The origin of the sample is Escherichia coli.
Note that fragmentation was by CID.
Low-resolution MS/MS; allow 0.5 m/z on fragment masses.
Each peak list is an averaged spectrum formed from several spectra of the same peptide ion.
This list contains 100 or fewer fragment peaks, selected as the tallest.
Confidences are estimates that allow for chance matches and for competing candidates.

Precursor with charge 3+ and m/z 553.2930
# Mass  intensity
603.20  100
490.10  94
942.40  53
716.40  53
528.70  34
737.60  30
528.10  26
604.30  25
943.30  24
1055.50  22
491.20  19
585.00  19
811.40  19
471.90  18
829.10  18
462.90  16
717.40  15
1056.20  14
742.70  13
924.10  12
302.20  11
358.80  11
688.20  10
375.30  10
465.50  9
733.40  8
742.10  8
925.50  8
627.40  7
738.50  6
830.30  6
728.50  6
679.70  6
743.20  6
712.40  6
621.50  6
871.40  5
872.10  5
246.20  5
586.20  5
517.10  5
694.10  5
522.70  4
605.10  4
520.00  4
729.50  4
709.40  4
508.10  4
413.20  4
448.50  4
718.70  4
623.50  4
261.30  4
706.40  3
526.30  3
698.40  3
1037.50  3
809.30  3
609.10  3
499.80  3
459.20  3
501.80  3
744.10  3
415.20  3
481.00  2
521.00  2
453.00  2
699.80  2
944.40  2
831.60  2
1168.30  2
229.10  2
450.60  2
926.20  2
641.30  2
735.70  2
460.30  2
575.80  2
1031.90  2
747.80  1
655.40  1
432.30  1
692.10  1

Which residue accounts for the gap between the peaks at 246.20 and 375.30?
A gap of 129.10 fits glutamate (E), residue mass 129.04.

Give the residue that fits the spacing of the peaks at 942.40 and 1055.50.
The match is leucine or isoleucine (L/I): gap 113.10, residue mass 113.08.

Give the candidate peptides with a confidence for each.
ALVDEVDSILIDEAR
Confidence: 99%

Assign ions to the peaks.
[(246.20, "y2"), (375.30, "y3"), (490.10, "y4"), (603.20, "y5"), (302.20, "y5++"), (716.40, "y6"), (358.80, "y6++"), (688.20, "y12++"), (737.60, "y13++"), (528.10, "b5"), (627.40, "b6"), (942.40, "b9"), (471.90, "b9++"), (1055.50, "b10"), (528.70, "b10++"), (585.00, "b11++"), (742.70, "b14++"), (462.90, "b9-H2O++"), (1037.50, "b10-H2O"), (733.40, "b14-H2O++"), (811.40, "b8-H2O or y7-H2O"), (829.10, "b8 or y7"), (491.20, "y4 isotope"), (604.30, "y5 isotope"), (717.40, "y6 isotope"), (943.30, "b9 isotope")]

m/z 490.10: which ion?
m/z 490.10 is due to y4, that is, the last 4 residues (DEAR), charge 1+.

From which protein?
Protein translocase subunit SecA (secA, P10408), residues 206 to 220.

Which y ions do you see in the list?
y2, y3, y4, y5, y6, y12 and y13.

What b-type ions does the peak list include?
b5, b6, b9, b10, b11 and b14.